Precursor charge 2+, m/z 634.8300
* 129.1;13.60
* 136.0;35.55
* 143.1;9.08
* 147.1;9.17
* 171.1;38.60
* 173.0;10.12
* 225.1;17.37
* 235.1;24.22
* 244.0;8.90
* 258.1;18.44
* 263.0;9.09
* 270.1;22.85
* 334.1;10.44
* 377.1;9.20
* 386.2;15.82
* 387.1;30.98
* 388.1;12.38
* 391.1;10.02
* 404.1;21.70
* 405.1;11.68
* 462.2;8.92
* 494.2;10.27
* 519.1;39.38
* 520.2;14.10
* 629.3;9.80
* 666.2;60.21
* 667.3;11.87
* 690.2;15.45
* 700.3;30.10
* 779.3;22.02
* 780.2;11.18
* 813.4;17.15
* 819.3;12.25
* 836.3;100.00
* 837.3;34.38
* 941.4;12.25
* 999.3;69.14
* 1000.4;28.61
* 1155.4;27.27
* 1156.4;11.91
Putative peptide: IGVYGIFDQEK
Certainty: confident, 99%
Alternative assignments: none close
Modified residues: none
Elemental formula: C59H89N13O18
Theoretical neutral mass: 1267.6449 Da
Precursor error: +0.5 ppm
Intensity explained: 77%
Backbone bonds with an ion: 9 of 10
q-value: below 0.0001
Source protein: GIY-YIG domain-containing protein (Tery_3565, Q10YM5)
Measured neutral mass: 1267.645 Da
Annotated peaks: y1-H2O at 129.1 | Imm-Y at 136.0 | a2 at 143.1 | y1 at 147.1 | b2 at 171.1 | y2-H2O at 258.1 | b3 at 270.1 | y5^2 at 334.1 | y3-H2O at 386.2 | y3-NH3 at 387.1 | y3 at 404.1 | a5 at 462.2 | y4 at 519.1 | y4 isotope at 520.2 | y5 at 666.2 | y5 isotope at 667.3 | y6 at 779.3 | y6 isotope at 780.2 | y7-NH3 at 819.3 | y7 at 836.3 | y7 isotope at 837.3 | y8 at 999.3 | y8 isotope at 1000.4 | y10 at 1155.4 | y10 isotope at 1156.4

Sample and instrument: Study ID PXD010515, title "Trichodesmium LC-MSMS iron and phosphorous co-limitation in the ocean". The sample was sourced from Trichodesmium erythraeum IMS101. Recorded for this sample: strain: IMS101. Peptides were produced with trypsin as the protease. Tandem mass spectra were obtained on Orbitrap Fusion. Fragments were measured at unit resolution, so match them within 0.5 m/z.